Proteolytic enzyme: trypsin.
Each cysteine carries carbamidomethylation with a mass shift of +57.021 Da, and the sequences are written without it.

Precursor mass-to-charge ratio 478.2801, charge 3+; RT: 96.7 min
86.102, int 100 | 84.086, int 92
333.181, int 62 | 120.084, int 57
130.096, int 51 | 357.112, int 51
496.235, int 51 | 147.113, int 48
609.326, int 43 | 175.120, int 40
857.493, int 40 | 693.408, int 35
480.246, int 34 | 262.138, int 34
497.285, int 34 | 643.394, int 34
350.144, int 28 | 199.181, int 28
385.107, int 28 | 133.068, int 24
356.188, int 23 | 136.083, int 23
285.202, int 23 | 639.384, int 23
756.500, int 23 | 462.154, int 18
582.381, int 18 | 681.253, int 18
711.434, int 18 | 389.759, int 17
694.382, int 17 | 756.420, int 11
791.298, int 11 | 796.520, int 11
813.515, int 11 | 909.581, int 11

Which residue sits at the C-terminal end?
Residue: lysine (K).

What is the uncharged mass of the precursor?
A neutral mass of 1431.818 Da follows from (m/z − 1.00728) × 3.

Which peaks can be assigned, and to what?
ion	m/z
y1 +K	147.11
y2 +D	262.14
y3 +A	333.18
y4 +Y	496.24
y5 +I	609.33
b2 +KR	285.20
b4 +PD	497.29
b6-H2O	693.41
b6-NH3	694.38

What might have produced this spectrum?
KRPDITIIYADK
Assignment confidence: near certain

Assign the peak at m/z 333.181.
At m/z 333.181 the ion is y3, which denotes the last 3 residues (ADK), charge 1+.